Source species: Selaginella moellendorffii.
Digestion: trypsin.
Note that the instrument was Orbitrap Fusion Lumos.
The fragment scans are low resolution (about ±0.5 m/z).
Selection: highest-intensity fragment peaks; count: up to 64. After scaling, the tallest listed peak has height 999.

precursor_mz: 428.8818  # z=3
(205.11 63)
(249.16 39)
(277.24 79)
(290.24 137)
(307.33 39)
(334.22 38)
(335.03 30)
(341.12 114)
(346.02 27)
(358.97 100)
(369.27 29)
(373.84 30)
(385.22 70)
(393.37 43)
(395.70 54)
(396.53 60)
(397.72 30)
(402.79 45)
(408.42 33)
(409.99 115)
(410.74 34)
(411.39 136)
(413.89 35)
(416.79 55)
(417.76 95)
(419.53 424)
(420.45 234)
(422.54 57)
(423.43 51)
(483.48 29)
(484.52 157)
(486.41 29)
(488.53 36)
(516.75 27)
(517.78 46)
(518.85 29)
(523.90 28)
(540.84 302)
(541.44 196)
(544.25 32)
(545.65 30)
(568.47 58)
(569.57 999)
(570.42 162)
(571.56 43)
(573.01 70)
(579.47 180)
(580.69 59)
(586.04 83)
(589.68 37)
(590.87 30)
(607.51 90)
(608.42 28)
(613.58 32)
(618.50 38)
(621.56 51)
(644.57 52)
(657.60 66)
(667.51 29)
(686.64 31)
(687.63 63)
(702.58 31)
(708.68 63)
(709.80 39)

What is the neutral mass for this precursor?
1283.624 Da [(m/z − 1.00728) × 3].

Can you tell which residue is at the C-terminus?
Lysine, K.

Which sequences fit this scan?
FGLYHVEYEK (very likely, 95%)

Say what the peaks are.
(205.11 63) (b2)
(249.16 39) (none)
(277.24 79) (none)
(290.24 137) (a3)
(307.33 39) (none)
(334.22 38) (none)
(335.03 30) (none)
(341.12 114) (none)
(346.02 27) (none)
(358.97 100) (none)
(369.27 29) (none)
(373.84 30) (none)
(385.22 70) (none)
(393.37 43) (none)
(395.70 54) (none)
(396.53 60) (none)
(397.72 30) (none)
(402.79 45) (none)
(408.42 33) (none)
(409.99 115) (none)
(410.74 34) (none)
(411.39 136) (none)
(413.89 35) (none)
(416.79 55) (none)
(417.76 95) (none)
(419.53 424) (none)
(420.45 234) (none)
(422.54 57) (none)
(423.43 51) (none)
(483.48 29) (none)
(484.52 157) (y7++)
(486.41 29) (none)
(488.53 36) (none)
(516.75 27) (none)
(517.78 46) (none)
(518.85 29) (none)
(523.90 28) (none)
(540.84 302) (y8++)
(541.44 196) (none)
(544.25 32) (none)
(545.65 30) (none)
(568.47 58) (none)
(569.57 999) (y9++)
(570.42 162) (none)
(571.56 43) (none)
(573.01 70) (none)
(579.47 180) (none)
(580.69 59) (none)
(586.04 83) (none)
(589.68 37) (none)
(590.87 30) (none)
(607.51 90) (none)
(608.42 28) (none)
(613.58 32) (none)
(618.50 38) (none)
(621.56 51) (none)
(644.57 52) (none)
(657.60 66) (none)
(667.51 29) (none)
(686.64 31) (none)
(687.63 63) (none)
(702.58 31) (none)
(708.68 63) (none)
(709.80 39) (none)